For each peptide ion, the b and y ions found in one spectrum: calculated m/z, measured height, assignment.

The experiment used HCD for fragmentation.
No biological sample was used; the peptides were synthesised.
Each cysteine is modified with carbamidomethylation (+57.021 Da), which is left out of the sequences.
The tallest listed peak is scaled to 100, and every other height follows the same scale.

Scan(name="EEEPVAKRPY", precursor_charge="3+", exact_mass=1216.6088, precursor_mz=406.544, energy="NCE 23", mz=[182.081, 259.092, 279.134, 282.169, 317.687, 367.221, 415.748, 435.235, 480.269, 544.790, 563.330, 634.367, 733.436], I=[1, 1, 1, 1, 5, 8, 100, 2, 27, 7, 2, 7, 1], ion=["y1", "b2", "y2", "y4++", "y5++", "y6++", "y7++", "y3", "y8++", "y9++", "y4", "y5", "y6"])

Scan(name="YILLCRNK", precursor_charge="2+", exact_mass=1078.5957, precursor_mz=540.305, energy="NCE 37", mz=[147.113, 261.156, 277.155, 345.689, 390.239, 402.231, 417.257, 458.773, 577.287, 690.372, 803.456, 819.455, 916.540, 933.497], I=[4, 2, 35, 6, 4, 15, 4, 5, 31, 49, 100, 1, 9, 1], ion=["y1", "y2", "b2", "y5++", "b3", "y6++", "y3", "y7++", "y4", "y5", "y6", "b6", "y7", "b7"])

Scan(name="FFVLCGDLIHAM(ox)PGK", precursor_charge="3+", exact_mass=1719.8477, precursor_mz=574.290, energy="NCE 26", mz=[147.113, 204.134, 295.144, 301.187, 328.663, 385.205, 394.213, 441.747, 448.222, 499.260, 507.297, 519.260, 527.771, 607.786, 656.318, 664.328, 667.327, 713.863, 769.403, 787.397, 882.487, 952.460, 997.514, 1054.535, 1214.566], I=[1, 1, 60, 14, 2, 1, 17, 2, 2, 1, 2, 7, 12, 62, 13, 82, 1, 100, 5, 15, 3, 1, 1, 7, 5], ion=["y1", "y2", "b2", "y3", "y6++", "y7++", "b3", "y8++", "y4", "y9++", "b4", "y5", "y10++", "y11++", "y6", "y12++", "b5", "y13++", "y7", "y14++", "y8", "b8", "y9", "y10", "y11"])

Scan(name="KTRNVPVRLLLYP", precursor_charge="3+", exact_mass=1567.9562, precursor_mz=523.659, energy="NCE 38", mz=[116.071, 279.134, 476.296, 532.838, 589.380, 599.362, 645.922, 727.454], I=[100, 5, 13, 7, 36, 2, 44, 15], ion=["y1", "y2", "b8++", "b9++", "b10++", "b5", "b11++", "b12++"])

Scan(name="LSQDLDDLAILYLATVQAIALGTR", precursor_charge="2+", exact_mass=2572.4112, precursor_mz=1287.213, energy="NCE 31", mz=[175.119, 329.182, 333.188, 444.209, 446.272, 517.309, 557.293, 630.393, 672.320, 701.430, 787.347, 829.489, 900.431, 928.557, 971.468, 1029.605, 1084.552, 1100.642, 1197.636, 1213.726, 1360.699, 1376.790, 1473.784, 1489.874, 1602.958, 1673.995, 1787.079, 1902.106], I=[7, 4, 25, 18, 15, 33, 8, 11, 16, 20, 21, 42, 16, 24, 40, 45, 23, 76, 8, 70, 7, 100, 5, 94, 53, 36, 6, 6], ion=["y1", "b3", "y3", "b4", "y4", "y5", "b5", "y6", "b6", "y7", "b7", "y8", "b8", "y9", "b9", "y10", "b10", "y11", "b11", "y12", "b12", "y13", "b13", "y14", "y15", "y16", "y17", "y18"])

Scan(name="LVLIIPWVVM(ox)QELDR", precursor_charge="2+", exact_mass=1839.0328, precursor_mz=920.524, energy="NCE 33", mz=[175.119, 213.160, 290.146, 326.244, 403.230, 439.328, 532.273, 552.412, 596.295, 644.821, 660.331, 701.363, 807.367, 906.435, 1005.503, 1191.583, 1288.635, 1401.719, 1514.804, 1627.888], I=[10, 53, 1, 100, 3, 35, 1, 2, 1, 14, 2, 2, 4, 7, 6, 4, 55, 8, 2, 1], ion=["y1", "b2", "y2", "b3", "y3", "b4", "y4", "b5", "y9++", "y10++", "y5", "y11++", "y6", "y7", "y8", "y9", "y10", "y11", "y12", "y13"])

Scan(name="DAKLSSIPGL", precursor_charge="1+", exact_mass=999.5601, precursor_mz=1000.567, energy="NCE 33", mz=[187.071, 286.176, 315.166, 399.260, 428.250, 515.282, 602.314, 715.398, 812.451, 869.473], I=[7, 65, 40, 6, 100, 58, 98, 97, 3, 3], ion=["b2", "y3", "b3", "y4", "b4", "b5", "b6", "b7", "b8", "b9"])

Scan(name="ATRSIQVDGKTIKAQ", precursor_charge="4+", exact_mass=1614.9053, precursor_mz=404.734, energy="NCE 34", mz=[147.076, 165.100, 173.092, 208.616, 218.114, 230.150, 265.158, 329.188, 329.193, 344.721, 346.208, 363.208, 373.232, 416.225, 430.745, 459.293, 480.280, 481.947, 515.630, 529.309, 560.340, 657.368, 688.435, 745.457, 860.484, 959.552], I=[100, 2, 13, 4, 50, 4, 3, 35, 35, 11, 84, 2, 47, 63, 86, 45, 25, 4, 7, 69, 73, 40, 8, 12, 26, 3], ion=["y1", "b3++", "b2", "b4++", "y2", "y4++", "b5++", "b6++", "b3", "y6++", "y3", "y10+++", "y7++", "b4", "y8++", "y4", "y9++", "y13+++", "y14+++", "b5", "y5", "b6", "y6", "y7", "y8", "y9"])

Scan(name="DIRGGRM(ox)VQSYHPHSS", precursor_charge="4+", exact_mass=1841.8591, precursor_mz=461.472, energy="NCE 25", mz=[106.050, 193.082, 282.630, 328.185, 330.141, 427.194, 451.237, 472.898, 515.267, 550.935, 558.783, 564.253, 579.946, 640.314, 708.844], I=[36, 51, 14, 8, 6, 64, 21, 53, 18, 100, 42, 16, 14, 88, 36], ion=["y1", "y2", "y5++", "b6++", "y3", "y4", "b8++", "b12+++", "b9++", "b14+++", "b10++", "y5", "b15+++", "b11++", "b12++"])

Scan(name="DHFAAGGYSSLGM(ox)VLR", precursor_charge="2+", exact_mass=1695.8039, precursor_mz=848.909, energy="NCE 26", mz=[175.119, 253.093, 288.203, 400.162, 471.199, 542.236, 591.328, 599.257, 656.279, 704.412, 722.866, 819.342, 878.476, 906.374, 1041.540, 1098.561, 1106.490, 1155.583, 1226.620, 1297.657, 1444.725, 1522.699], I=[12, 100, 6, 78, 77, 73, 10, 14, 11, 3, 7, 17, 28, 7, 13, 26, 3, 70, 53, 49, 29, 2], ion=["y1", "b2", "y2", "b3", "b4", "b5", "y5", "b6", "b7", "y6", "y14++", "b8", "y8", "b9", "y9", "y10", "b11", "y11", "y12", "y13", "y14", "b15"])

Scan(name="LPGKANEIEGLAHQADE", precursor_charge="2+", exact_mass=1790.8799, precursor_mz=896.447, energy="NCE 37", mz=[148.060, 211.144, 263.087, 268.166, 396.261, 462.183, 467.298, 581.341, 599.242, 665.859, 670.279, 710.383, 729.889, 783.363, 791.379, 839.905, 840.385, 969.427, 1009.531, 1082.511, 1122.615, 1193.652, 1211.554, 1325.597, 1396.634], I=[5, 27, 20, 13, 27, 17, 28, 6, 100, 19, 35, 43, 7, 6, 7, 18, 57, 23, 28, 20, 7, 37, 7, 11, 18], ion=["y1", "b2", "y2", "b3", "b4", "y4", "b5", "b6", "y5", "b13++", "y6", "b7", "b14++", "y7", "y15++", "y16++", "y8", "y9", "b10", "y10", "b11", "b12", "y11", "y12", "y13"])

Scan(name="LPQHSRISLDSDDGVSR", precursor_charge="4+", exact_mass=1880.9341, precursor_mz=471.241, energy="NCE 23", mz=[131.579, 175.119, 181.113, 209.624, 211.144, 262.151, 267.138, 324.651, 339.203, 361.219, 368.167, 383.212, 412.223, 416.743, 418.241, 450.565, 460.259, 476.262, 488.907, 507.915, 515.253, 516.801, 533.268, 574.315, 590.291, 617.831, 648.295, 675.344, 732.857, 735.327, 761.368], I=[1, 5, 4, 4, 2, 100, 7, 2, 1, 18, 1, 9, 5, 1, 41, 10, 4, 1, 8, 2, 6, 5, 28, 35, 1, 26, 3, 46, 15, 1, 39], ion=["y2++", "y1", "y3++", "y4++", "b2", "y2", "y5++", "y6++", "b3", "y3", "y7++", "b10+++", "b11+++", "b7++", "y4", "b12+++", "b8++", "b4", "b13+++", "b14+++", "y14+++", "b9++", "y5", "b10++", "y16+++", "b11++", "y6", "b12++", "b13++", "y7", "b14++"])